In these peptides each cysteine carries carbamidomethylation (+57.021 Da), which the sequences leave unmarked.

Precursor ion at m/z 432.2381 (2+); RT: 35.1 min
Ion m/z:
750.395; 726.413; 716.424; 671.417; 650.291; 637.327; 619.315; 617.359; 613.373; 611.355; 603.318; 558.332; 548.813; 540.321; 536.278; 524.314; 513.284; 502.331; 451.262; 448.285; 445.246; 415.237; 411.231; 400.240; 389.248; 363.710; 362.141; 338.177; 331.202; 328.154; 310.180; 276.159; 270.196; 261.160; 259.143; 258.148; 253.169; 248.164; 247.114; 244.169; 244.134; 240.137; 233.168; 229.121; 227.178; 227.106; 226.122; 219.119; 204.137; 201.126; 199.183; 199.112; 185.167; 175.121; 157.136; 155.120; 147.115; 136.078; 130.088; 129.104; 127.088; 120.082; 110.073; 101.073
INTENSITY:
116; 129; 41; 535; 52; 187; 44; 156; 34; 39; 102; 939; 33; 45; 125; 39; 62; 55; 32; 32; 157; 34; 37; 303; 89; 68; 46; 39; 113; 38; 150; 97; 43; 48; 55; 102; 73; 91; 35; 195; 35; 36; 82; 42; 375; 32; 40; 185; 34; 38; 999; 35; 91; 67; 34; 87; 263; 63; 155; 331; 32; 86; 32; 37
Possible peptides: {"M[+15.9949]VDIIEK": "probable, 90%"}
Modifications: oxidation on M1; Chemical formula: C37H66N8O13S; Theoretical neutral mass: 862.4470 Da; Precursor mass error: +16.9 ppm; Explained intensity: 25%; Backbone bonds with an ion: 6 of 6
Fragment assignments: 147.115 (y1), 276.159 (y2), 389.248 (y3), 502.331 (y4), 617.359 (y5), 716.424 (y6), 247.114 (b2), 362.141 (b3), 129.104 (y1-18), 130.088 (y1-17), 258.148 (y2-18), 411.231 (b4-64), 524.314 (b5-64), 219.119 (a2), 400.240 (p-64^2)

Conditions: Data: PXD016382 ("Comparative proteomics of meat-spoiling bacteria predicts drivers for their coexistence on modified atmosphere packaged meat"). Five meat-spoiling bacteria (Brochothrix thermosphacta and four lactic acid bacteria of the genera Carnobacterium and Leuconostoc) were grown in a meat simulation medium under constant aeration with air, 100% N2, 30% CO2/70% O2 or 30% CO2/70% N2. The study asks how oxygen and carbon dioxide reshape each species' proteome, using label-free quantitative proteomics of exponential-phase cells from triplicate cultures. Recorded for this sample: material: bacterial cells; medium: meat simulation medium; time: exponential growth phase. The protein sample was treated with trypsin for digestion. MS instrument: Q Exactive HF-X | fragmentation: HCD.